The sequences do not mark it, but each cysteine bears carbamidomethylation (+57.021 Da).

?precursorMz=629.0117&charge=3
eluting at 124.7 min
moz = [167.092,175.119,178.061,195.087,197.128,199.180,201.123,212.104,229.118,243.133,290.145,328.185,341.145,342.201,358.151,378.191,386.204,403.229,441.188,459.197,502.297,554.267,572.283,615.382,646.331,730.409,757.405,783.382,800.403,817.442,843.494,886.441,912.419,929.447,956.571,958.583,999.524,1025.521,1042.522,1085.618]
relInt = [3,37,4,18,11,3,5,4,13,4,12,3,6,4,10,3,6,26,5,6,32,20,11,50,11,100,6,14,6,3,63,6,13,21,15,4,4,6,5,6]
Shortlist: {"GHYTIGK(carb)EIIDLVLDR": "almost certain, 99%"}
Modified residues: carbamylation on K7; Precursor mass error: +1.5 ppm; Share of listed intensity explained: 88%; Backbone bonds with an ion: 13 of 15; Measured neutral mass: 1884.013 Da; Stretches of unproven order: G1-H2, G6-K7
Interpreted peaks: 175.119 -> y1 +R | 290.145 -> y2 +D | 403.229 -> y3 +L | 502.297 -> y4 +V | 615.382 -> y5 +L | 730.409 -> y6 +D | 843.494 -> y7 +I | 956.571 -> y8 +I | 1085.618 -> y9 +E | 195.087 -> b2 +GH | 358.151 -> b3 +Y | 459.197 -> b4 +T | 572.283 -> b5 +I | 800.403 -> b7 +GK(carb) | 929.447 -> b8 +E | 1042.522 -> b9 +I | 386.204 -> y3-NH3 | 441.188 -> b4-H2O | 554.267 -> b5-H2O | 783.382 -> b7-NH3 | 912.419 -> b8-NH3 | 167.092 -> a2 | 201.123 -> internal-ID-CO | 229.118 -> internal-ID | 243.133 -> internal-EI | 328.185 -> internal-DLV | 342.201 -> internal-IID

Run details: The sample under study is from Homo sapiens. Experimental condition: material: cultured cells; fraction: HILIC fraction 11. Digestion was done with trypsin. Fragmentation used: HCD.